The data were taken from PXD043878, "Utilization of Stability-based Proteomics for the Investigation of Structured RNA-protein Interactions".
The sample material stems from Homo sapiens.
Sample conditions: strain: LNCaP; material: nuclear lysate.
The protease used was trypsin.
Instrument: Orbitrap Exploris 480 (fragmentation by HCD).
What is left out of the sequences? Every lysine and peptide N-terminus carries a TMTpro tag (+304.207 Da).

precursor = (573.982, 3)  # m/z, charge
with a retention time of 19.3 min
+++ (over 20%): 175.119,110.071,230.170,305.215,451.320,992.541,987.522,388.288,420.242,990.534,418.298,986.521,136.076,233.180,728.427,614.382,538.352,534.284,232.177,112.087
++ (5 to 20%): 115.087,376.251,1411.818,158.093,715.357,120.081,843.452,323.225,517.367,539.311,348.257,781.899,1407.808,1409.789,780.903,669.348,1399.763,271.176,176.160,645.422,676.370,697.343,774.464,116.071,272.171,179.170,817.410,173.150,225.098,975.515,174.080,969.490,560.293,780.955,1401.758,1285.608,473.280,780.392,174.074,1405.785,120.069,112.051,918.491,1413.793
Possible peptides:
1) LAERESQEQGLR: fairly confident
Modifications: only the fixed ones
Elemental formula: C65[13C]7H123N21[15N]2O25
Bonds covered: 6 of 11
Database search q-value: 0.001
Organism: Homo sapiens
Neutral mass: 1718.924 Da
Fragment ions:
mz,ion
112.087,immonium R-NH3
158.093,y1-NH3
175.119,y1
271.176,y2-NH3
305.215,tag ion
418.298,b1
473.280,y4
774.464,b4
817.410,y7
990.534,b6
1285.608,y11-NH3